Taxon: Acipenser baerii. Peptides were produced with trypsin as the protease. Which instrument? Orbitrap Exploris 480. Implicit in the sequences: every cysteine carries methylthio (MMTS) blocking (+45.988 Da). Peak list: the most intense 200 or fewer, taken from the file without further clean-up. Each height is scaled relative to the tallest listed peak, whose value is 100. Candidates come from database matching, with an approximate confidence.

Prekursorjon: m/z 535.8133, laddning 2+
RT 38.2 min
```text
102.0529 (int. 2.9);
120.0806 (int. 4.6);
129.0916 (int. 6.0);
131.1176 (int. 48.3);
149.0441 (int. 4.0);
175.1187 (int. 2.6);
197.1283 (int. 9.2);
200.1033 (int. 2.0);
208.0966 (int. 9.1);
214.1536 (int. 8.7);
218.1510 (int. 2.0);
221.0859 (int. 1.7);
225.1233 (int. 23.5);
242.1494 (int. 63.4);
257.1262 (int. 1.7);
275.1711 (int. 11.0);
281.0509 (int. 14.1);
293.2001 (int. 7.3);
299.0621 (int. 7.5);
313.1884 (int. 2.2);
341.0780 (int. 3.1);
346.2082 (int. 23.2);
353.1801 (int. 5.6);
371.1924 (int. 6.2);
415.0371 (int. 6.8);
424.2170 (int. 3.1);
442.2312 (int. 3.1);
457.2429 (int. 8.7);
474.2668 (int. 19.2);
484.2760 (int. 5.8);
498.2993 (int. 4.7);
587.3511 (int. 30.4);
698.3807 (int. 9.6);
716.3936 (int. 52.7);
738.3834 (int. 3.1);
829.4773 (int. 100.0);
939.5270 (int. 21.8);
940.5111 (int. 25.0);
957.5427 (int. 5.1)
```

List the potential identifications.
{"LQIEIQAGAK": "99%"}

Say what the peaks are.
200.1033 [internal QA], 214.1536 [a2], 218.1510 [y2], 225.1233 [b2-NH3], 242.1494 [b2], 257.1262 [internal QAG], 275.1711 [y3], 313.1884 [internal IQA], 346.2082 [y4], 353.1801 [internal QIE-H2O], 371.1924 [internal QIE], 442.2312 [internal EIQA], 457.2429 [y5-NH3], 474.2668 [y5], 484.2760 [b4], 587.3511 [y6], 698.3807 [y7-H2O], 716.3936 [y7], 829.4773 [y8], 939.5270 [y9-H2O], 940.5111 [y9-NH3], 957.5427 [y9]